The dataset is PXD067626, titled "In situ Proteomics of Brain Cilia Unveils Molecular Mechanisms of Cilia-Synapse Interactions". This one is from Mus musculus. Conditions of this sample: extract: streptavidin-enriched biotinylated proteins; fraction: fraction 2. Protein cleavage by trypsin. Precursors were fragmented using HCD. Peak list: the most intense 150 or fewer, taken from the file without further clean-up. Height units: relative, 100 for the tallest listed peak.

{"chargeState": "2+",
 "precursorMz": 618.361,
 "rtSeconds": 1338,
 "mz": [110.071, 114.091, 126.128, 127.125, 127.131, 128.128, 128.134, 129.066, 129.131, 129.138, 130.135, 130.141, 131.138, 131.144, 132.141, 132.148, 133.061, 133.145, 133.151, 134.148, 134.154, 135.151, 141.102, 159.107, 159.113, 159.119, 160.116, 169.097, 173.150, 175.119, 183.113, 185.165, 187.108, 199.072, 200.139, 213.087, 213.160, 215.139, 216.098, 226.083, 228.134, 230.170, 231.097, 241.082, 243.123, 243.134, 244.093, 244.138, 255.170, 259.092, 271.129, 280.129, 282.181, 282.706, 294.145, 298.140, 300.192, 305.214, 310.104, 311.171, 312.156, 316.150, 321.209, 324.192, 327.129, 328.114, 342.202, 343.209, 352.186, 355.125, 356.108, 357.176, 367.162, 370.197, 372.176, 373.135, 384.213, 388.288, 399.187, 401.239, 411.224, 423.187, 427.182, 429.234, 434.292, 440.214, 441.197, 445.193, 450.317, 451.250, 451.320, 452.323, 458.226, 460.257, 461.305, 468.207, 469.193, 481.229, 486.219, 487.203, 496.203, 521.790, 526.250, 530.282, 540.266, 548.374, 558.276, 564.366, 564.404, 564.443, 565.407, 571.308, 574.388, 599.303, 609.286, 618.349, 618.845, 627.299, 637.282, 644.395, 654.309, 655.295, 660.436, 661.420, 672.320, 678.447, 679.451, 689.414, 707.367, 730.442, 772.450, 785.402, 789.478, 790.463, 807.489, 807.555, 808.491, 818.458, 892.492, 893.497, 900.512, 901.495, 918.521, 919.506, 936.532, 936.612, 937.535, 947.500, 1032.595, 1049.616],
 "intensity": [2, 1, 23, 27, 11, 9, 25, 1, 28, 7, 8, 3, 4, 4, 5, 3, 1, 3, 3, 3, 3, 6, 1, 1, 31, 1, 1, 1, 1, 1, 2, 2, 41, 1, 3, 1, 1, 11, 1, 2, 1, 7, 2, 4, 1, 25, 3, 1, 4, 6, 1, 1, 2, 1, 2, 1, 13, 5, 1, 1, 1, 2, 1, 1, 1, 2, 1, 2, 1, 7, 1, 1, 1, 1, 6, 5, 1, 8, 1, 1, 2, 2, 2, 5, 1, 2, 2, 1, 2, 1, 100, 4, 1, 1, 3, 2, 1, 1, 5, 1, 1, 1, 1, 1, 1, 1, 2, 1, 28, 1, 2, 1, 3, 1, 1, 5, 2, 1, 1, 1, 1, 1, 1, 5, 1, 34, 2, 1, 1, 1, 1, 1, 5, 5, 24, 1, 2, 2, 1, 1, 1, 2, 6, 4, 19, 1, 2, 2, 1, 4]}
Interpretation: SVIEENIK[TMTpro], 99%
Modified residues: a TMTpro tag on K8
Explained intensity: 85%
Cleavages seen: 6 of 7
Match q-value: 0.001
Matched peaks: reporter ion at 126.128; reporter ion at 127.125; reporter ion at 127.131; reporter ion at 128.128; reporter ion at 128.134; reporter ion at 129.131; reporter ion at 129.138; reporter ion at 130.135; reporter ion at 130.141; reporter ion at 131.138; reporter ion at 131.144; reporter ion at 132.141; reporter ion at 132.148; reporter ion at 133.145; reporter ion at 133.151; reporter ion at 134.148; reporter ion at 134.154; reporter ion at 135.151; a2 at 159.113; a2 13C at 160.116; b2-H2O at 169.097; internal VI-CO at 185.165; b2 at 187.108; internal NI-CO at 200.139; internal VI at 213.160; internal IE-CO at 215.139; internal EN-CO at 216.098; internal EN-H2O at 226.083; internal NI at 228.134; internal EE-CO at 231.097; internal EE-H2O at 241.082; internal IE at 243.134; internal EN at 244.093; internal IE 13C at 244.138; internal EE at 259.092; b3-H2O at 282.181; b3 at 300.192; whole tag at 305.214; internal VIE-H2O at 324.192; internal VIE at 342.202; internal EEN-H2O at 355.125; internal ENI at 357.176; internal IEE at 372.176; internal EEN at 373.135; a4 at 401.239; b4-H2O at 411.224; b4 at 429.234; y1-NH3 at 434.292; y1 at 451.320; y1 13C at 452.323; y5-NH3^2 at 460.257; internal IEEN at 486.219; a5 at 530.282; b5-H2O at 540.266; b5 at 558.276; y2 at 564.404; y2 13C at 565.407; b6-H2O at 654.309; b6-NH3 at 655.295; y3-H2O at 660.436; y3-NH3 at 661.420; b6 at 672.320; y3 at 678.447; y3 13C at 679.451; b7 at 785.402; y4-H2O at 789.478; y4-NH3 at 790.463; y4 at 807.489; y4 13C at 808.491; y5-H2O at 918.521; y5-NH3 at 919.506; y5 at 936.532; y5 13C at 937.535; y6-NH3 at 1032.595; y6 at 1049.616